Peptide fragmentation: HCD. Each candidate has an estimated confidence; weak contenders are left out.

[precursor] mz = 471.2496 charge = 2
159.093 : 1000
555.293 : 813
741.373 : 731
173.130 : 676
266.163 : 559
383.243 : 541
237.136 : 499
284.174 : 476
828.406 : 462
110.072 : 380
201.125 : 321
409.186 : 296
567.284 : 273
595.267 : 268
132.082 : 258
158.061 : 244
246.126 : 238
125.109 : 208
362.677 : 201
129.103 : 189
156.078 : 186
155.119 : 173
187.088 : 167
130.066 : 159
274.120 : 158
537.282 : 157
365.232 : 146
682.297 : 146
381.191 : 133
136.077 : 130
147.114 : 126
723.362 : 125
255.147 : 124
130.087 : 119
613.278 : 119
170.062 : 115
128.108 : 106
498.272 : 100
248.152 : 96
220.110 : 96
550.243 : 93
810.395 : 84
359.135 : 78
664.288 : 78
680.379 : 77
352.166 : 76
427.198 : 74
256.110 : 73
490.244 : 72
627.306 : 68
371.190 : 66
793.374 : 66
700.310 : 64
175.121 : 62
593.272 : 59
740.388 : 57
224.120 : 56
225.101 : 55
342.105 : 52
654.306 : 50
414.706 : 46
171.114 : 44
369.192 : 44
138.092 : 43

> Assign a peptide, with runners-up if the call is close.
LSWGDVHK, probability 0.99

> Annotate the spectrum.
* 159.093 = imm(W)
* 555.293 = y5
* 741.373 = y6
* 173.130 = a2
* 266.163 = y2-H2O
* 383.243 = y3
* 237.136 = internal VH
* 284.174 = y2
* 828.406 = y7
* 110.072 = imm(H)
* 201.125 = b2
* 409.186 = internal GDVH
* 246.126 = internal SW-CO
* 362.677 = y6-NH3++
* 129.103 = y1-H2O
* 274.120 = internal SW
* 537.282 = y5-H2O
* 365.232 = y3-H2O
* 147.114 = y1
* 723.362 = y6-H2O
* 130.087 = y1-NH3
* 498.272 = y4
* 810.395 = y7-H2O
* 359.135 = internal WGD
* 352.166 = internal DVH
* 256.110 = internal SW-H2O
* 371.190 = y6++
* 414.706 = y7++
* 369.192 = b3-H2O